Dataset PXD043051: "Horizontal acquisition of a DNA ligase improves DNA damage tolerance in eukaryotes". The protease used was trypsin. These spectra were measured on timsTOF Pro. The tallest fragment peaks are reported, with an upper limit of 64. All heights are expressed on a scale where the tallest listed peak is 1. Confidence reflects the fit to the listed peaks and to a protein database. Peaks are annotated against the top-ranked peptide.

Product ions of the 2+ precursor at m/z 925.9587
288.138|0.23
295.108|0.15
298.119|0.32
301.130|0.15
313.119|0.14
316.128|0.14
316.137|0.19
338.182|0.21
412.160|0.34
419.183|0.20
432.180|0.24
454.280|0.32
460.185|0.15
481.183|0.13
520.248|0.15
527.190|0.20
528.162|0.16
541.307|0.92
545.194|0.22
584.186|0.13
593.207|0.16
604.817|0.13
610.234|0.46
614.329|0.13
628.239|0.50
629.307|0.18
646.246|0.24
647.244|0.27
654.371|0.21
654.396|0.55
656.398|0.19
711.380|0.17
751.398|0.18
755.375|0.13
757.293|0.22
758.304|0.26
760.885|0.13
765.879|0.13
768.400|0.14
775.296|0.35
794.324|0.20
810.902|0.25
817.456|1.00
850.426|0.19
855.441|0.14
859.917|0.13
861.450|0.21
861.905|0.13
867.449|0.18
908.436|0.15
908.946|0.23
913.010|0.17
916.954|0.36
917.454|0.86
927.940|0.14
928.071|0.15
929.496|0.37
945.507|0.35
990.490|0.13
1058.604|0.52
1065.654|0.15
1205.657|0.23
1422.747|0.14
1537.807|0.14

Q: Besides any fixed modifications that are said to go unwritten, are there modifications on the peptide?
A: No reportable modification.

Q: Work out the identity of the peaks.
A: a2 288.138, b2-H2O 298.119, int. WN 301.130, b2 316.128, int. LSH 338.182, b3-H2O 412.160, y4 454.280, b4-H2O 527.190, y5 541.307, b4 545.194, b5-H2O 628.239, b5 646.246, y6 654.396, y12^2 711.380, y13^2 768.400, b6-H2O 775.296, y7 817.456, y14^2 861.450, precursor-H2O^2 916.954, precursor-NH3^2 917.454, y8 945.507, y9 1058.604, y10 1205.657

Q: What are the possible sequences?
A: EWNDTFLQYLSHIGK
Match probability: 0.99
Runners-up: none

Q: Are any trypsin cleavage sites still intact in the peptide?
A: Missed cleavages: none.

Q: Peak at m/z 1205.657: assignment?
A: The ion observed at m/z 1205.657 is y10. It represents the last 10 residues (FLQYLSHIGK), charge 1+.

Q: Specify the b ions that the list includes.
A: b2, b4 and b5.

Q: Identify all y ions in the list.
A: y4, y5, y6, y7, y8, y9, y10, y12, y13 and y14.